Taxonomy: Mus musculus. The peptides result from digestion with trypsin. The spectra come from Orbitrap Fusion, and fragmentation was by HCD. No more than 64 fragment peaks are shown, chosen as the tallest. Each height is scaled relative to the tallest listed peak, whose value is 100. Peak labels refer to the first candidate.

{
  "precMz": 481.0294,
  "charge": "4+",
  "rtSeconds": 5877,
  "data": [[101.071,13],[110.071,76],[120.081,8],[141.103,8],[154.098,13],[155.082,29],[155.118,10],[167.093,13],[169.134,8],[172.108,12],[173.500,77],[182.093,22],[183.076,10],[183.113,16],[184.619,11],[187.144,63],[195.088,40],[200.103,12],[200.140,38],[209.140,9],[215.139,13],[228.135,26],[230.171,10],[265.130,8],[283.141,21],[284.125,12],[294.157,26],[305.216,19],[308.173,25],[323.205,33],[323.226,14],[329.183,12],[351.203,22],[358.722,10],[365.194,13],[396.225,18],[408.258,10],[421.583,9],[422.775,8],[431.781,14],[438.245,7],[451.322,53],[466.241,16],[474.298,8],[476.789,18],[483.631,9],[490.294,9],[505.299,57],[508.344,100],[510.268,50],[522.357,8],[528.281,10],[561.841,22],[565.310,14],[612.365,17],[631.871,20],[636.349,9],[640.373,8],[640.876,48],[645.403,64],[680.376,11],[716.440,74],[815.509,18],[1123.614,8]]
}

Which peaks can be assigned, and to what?
101.07 [a1]; 110.07 [imm. H]; 167.09 [int GH-28]; 172.11 [a2]; 182.09 [b2-18]; 183.08 [b2-17]; 187.14 [int TI-28]; 195.09 [int GH]; 200.10 [b2]; 200.14 [int IN-28]; 215.14 [int TI]; 228.14 [int IN]; 283.14 [b3-18]; 284.13 [b3-17]; 294.16 [int GHV]; 305.22 [whole tag]; 308.17 [int IGH]; 323.21 [y3^2+]; 329.18 [int TIN]; 358.72 [y4^2+]; 365.19 [int GHVA]; 396.23 [b4-18]; 408.26 [y5^2+]; 451.32 [y1]; 476.79 [y6^2+]; 505.30 [y7^2+]; 508.34 [y2]; 510.27 [b5-18]; 528.28 [b5]; 561.84 [y8^2+]; 612.37 [y9^2+]; 631.87 [y10-18^2+]; 640.88 [y10^2+]; 645.40 [y3]; 680.38 [b7-18]; 716.44 [y4]; 815.51 [y5]

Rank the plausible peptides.
- QATINIGTIGHVAHGK[TMTpro], near certain